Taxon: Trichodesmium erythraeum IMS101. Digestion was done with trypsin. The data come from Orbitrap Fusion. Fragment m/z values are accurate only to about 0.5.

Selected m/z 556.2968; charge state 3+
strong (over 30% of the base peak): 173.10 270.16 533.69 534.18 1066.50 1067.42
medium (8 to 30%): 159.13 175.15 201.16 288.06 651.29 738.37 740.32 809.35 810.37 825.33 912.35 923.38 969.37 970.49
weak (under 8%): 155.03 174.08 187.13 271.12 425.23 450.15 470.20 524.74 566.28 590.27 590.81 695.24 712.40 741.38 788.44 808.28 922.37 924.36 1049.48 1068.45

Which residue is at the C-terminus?
Arginine, R.

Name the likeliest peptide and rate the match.
TVTSVIPGSSSPEHIR (prob. 99%)

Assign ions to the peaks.
173.10 a2, 175.15 y1, 201.16 b2, 270.16 y2-18, 288.06 y2, 425.23 y3, 470.20 b5-18, 524.74 y10-18^2, 533.69 y10^2, 590.27 y11^2, 651.29 y5, 738.37 y6, 808.28 y7-17, 825.33 y7, 912.35 y8, 969.37 y9, 970.49 y9+i, 1049.48 y10-17, 1066.50 y10, 1067.42 y10+i

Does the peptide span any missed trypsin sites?
Missed sites: 0.

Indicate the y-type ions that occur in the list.
y1, y2, y3, y5, y6, y7, y8, y9, y10 and y11.

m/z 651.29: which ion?
Assignment for m/z 651.29: y5, i.e. the last 5 residues (PEHIR), charge 1+.